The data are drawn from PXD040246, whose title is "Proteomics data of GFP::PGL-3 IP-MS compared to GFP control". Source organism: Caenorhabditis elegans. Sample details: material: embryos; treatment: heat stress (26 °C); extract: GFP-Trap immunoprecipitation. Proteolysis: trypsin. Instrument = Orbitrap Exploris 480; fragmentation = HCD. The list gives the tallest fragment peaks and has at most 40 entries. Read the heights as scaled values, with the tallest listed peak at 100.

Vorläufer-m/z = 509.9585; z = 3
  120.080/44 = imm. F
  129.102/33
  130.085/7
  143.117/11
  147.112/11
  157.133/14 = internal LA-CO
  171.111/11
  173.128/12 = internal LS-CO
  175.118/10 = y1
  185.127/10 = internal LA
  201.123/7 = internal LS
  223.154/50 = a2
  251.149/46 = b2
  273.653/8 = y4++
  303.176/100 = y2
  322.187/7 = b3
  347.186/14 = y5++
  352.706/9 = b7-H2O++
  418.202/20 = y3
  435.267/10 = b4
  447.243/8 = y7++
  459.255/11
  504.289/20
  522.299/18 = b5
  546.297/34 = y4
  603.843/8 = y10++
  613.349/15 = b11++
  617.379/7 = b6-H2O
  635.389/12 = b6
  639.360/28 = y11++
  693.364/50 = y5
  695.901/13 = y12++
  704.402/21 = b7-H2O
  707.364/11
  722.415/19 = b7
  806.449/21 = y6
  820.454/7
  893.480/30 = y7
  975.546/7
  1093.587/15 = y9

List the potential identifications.
1) HLALSLSLFKDQR: 99%

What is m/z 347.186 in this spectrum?
It is y5++ at m/z 347.186: the last 5 residues (FKDQR), charge 2+.

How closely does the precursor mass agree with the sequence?
Calculated m/z 509.9596 implies an error of -2.1 ppm.

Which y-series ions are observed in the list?
y1, y2, y3, y4, y5, y6, y7, y9, y10, y11 and y12.